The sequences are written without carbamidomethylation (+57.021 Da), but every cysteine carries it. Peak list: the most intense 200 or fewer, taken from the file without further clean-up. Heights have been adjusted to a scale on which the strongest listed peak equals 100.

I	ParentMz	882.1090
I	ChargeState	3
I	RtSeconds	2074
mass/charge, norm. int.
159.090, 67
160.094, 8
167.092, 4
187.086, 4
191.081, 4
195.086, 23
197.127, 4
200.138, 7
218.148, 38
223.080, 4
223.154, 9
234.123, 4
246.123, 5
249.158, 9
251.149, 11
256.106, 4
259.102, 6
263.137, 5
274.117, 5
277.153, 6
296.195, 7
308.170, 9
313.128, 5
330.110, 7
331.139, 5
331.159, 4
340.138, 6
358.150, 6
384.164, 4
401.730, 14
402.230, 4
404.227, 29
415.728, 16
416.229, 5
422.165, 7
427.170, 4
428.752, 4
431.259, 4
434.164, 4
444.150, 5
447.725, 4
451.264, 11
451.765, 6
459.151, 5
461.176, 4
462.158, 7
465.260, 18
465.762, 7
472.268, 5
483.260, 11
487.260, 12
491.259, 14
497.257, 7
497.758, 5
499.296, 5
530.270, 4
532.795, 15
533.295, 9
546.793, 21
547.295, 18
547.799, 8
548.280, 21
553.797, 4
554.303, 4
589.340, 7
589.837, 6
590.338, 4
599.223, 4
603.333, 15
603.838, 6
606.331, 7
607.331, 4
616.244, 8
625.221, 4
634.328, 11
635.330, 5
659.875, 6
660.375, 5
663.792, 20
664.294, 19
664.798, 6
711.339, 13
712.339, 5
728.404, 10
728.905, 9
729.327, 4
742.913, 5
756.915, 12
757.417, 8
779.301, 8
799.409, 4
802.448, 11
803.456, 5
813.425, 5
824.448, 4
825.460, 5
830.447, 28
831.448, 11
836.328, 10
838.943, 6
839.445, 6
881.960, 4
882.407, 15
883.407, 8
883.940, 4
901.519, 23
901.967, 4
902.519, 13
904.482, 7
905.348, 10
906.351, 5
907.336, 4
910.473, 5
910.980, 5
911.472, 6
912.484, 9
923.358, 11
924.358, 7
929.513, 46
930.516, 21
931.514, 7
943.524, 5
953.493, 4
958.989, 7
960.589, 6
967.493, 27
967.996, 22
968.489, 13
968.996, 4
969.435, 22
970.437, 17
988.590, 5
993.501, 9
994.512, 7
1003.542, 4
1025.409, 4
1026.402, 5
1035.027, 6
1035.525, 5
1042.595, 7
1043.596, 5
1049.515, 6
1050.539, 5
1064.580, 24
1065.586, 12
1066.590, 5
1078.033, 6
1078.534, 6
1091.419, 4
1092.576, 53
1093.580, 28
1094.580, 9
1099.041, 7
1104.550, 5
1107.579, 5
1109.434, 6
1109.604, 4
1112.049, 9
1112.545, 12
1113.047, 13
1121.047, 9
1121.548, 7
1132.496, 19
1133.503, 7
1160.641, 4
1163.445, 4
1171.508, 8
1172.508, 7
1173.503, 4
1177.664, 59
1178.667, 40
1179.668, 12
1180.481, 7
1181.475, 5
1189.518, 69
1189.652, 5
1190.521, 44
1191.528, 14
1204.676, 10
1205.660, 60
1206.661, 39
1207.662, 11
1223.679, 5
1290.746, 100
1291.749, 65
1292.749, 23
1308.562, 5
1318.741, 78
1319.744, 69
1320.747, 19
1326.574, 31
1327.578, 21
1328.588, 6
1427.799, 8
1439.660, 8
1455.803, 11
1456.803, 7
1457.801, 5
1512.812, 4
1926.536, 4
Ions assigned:
218.148 → y2 +AK
404.227 → y3 +W
491.259 → y4 +S
548.280 → y5 +G
711.339 → y6 +Y
969.435 → y9 +SGN
1132.496 → y10 +Y
1189.518 → y11 +G
1326.574 → y12 +H
663.792 → y12^2+
1439.660 → y13 +L
331.159 → b3 +SKD
487.260 → b4 +R
634.328 → b5 +F
830.447 → b7 +PV
415.728 → b7^2+
929.513 → b8 +V
465.260 → b8^2+
1092.576 → b9 +Y
546.793 → b9^2+
1205.660 → b10 +L
603.333 → b10^2+
1318.741 → b11 +L
659.875 → b11^2+
1455.803 → b12 +H
728.404 → b12^2+
1512.812 → b13 +G
756.915 → b13^2+
910.473 → b16^2+ +YSG
967.493 → b17^2+ +N
1121.047 → b20^2+ +YGS
200.138 → y2-H2O
530.270 → y5-H2O
1171.508 → y11-H2O
1308.562 → y12-H2O
813.425 → b7-NH3
912.484 → b8-NH3
901.967 → b16-NH3^2+
958.989 → b17-NH3^2+
1112.049 → b20-H2O^2+
606.331 → a5
802.448 → a7
901.519 → a8
1064.580 → a9
1177.664 → a10
1290.746 → a11
1427.799 → a12
167.092 → int. HG-CO
195.086 → int. HG
197.127 → int. PV
223.154 → int. LH-CO
246.123 → int. SW-CO
249.158 → int. YL-CO
251.149 → int. LH
256.106 → int. SW-H2O
259.102 → int. SGN
263.137 → int. VY
274.117 → int. SW
277.153 → int. YL
296.195 → int. PVV
308.170 → int. LHG
313.128 → int. GSW-H2O
331.139 → int. GSW
358.150 → int. HGY
422.165 → int. YSGN
547.295 → int. KDRF
159.090 → W immonium
160.094 → W immonium 13C
416.229 → b7^2+ 13C
465.762 → b8^2+ 13C
603.838 → b10^2+ 13C
607.331 → a5 13C
635.330 → b5 13C
660.375 → b11^2+ 13C
664.294 → y12^2+ 13C
664.798 → y12^2+ 13C2
712.339 → y6 13C
728.905 → b12^2+ 13C
757.417 → b13^2+ 13C
803.456 → a7 13C
831.448 → b7 13C
902.519 → a8 13C
910.980 → b16^2+ 13C
930.516 → b8 13C
931.514 → b8 13C2
967.996 → b17^2+ 13C
968.489 → b17^2+ 13C2
968.996 → b17^2+ 13C3
970.437 → y9 13C
1065.586 → a9 13C
1066.590 → a9 13C2
1093.580 → b9 13C
1094.580 → b9 13C2
1112.545 → b20-H2O^2+ 13C
1113.047 → b20-H2O^2+ 13C2
1121.548 → b20^2+ 13C
1133.503 → y10 13C
1172.508 → y11-H2O 13C
1173.503 → y11-H2O 13C2
1178.667 → a10 13C
1179.668 → a10 13C2
1190.521 → y11 13C
1191.528 → y11 13C2
1206.661 → b10 13C
1207.662 → b10 13C2
1291.749 → a11 13C
1292.749 → a11 13C2
1319.744 → b11 13C
1320.747 → b11 13C2
1327.578 → y12 13C
1328.588 → y12 13C2
1456.803 → b12 13C
1457.801 → b12 13C2
Peptide: SKDRFPVVYLLHGYSGNYGSWAK (firm, 99%)
PTMs: none; Molecular formula: C124H178N32O33; Monoisotopic mass: 2643.3234 Da; Explained intensity: 79%; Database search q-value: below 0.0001; Neutral mass: 2643.305 Da

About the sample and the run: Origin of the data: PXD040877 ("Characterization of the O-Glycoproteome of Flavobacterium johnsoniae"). The sample was prepared from Flavobacterium johnsoniae UW101. Recorded for this sample: strain: UW101; material: soluble fraction; extract: SDS-PAGE gel bands, trypsin digest. Cleaved with trypsin. Measurements were performed with Orbitrap Fusion Lumos as the instrument.